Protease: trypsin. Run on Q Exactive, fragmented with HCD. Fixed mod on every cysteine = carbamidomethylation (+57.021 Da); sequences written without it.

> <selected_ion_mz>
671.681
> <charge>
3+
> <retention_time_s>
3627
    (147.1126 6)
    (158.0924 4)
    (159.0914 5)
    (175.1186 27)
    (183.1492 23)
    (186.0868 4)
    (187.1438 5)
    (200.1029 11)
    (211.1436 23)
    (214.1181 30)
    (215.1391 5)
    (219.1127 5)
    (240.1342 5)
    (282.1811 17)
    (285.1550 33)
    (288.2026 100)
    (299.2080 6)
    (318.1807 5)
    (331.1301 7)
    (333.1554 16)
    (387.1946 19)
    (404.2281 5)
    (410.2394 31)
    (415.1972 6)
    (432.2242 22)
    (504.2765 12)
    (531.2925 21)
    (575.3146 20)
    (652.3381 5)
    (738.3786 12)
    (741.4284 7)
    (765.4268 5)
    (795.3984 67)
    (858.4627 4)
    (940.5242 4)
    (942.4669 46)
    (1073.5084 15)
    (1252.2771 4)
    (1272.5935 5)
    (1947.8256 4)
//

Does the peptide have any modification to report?
None to report.

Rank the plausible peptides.
1. VNAFVPLAQMFGYATDLR, 0.99

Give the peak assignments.
y1 175.1186; y2 288.2026; y4 504.2765; y5 575.3146; y6 738.3786; y7 795.3984; y8 942.4669; y9 1073.5084; y11 1272.5935; b2 214.1181; b3 285.1550; b4 432.2242; b5 531.2925; b7 741.4284; b9 940.5242; y1-NH3 158.0924; b4-NH3 415.1972; a4 404.2281; PL-CO internal 183.1492; NA internal 186.0868; AQ internal 200.1029; PL internal 211.1436; AF internal 219.1127; PLA internal 282.1811; AFV internal 318.1807; NAF internal 333.1554; PLAQ internal 410.2394

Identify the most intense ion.
m/z 288.2026 corresponds to y2, i.e. the last 2 residues (LR), charge 1+.

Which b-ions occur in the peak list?
b2, b3, b4, b5, b7 and b9.

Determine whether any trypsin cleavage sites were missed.
There are none.